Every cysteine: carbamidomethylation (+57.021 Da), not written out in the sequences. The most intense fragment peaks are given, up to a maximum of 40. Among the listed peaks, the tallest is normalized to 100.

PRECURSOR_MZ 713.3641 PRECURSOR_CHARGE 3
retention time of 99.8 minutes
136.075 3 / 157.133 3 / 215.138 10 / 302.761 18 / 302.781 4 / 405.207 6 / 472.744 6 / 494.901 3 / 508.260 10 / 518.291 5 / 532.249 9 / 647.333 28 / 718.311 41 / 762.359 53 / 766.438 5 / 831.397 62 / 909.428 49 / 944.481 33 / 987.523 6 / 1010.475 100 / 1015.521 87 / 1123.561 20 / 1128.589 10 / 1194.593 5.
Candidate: YRPDADILALTFDELTER (firm)
Mods: none
Elemental formula: C95H148N24O32
Calculated monoisotopic mass: 2137.0691 Da
Matched intensity: 93%
Bond coverage: 11 of 17
Order not shown by the fragments: Y1-D4, A5-D6, T16-R18
Peak annotations: 136.075 (Imm-Y) | 215.138 (internal LT) | 405.207 (y3) | 472.744 (b8 2+) | 508.260 (b9 2+) | 518.291 (y4) | 532.249 (b4) | 647.333 (y5) | 718.311 (b6) | 762.359 (y6) | 831.397 (b7) | 909.428 (y7) | 944.481 (b8) | 987.523 (a9) | 1010.475 (y8) | 1015.521 (b9) | 1123.561 (y9) | 1194.593 (y10)

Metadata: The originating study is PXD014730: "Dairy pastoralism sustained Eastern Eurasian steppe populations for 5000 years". Recorded for this sample: organism: Homo sapiens (ancient); material: dental calculus; extract: demineralized, SP3 protein extraction. The protease used was trypsin. The instrument in this experiment was Q Exactive.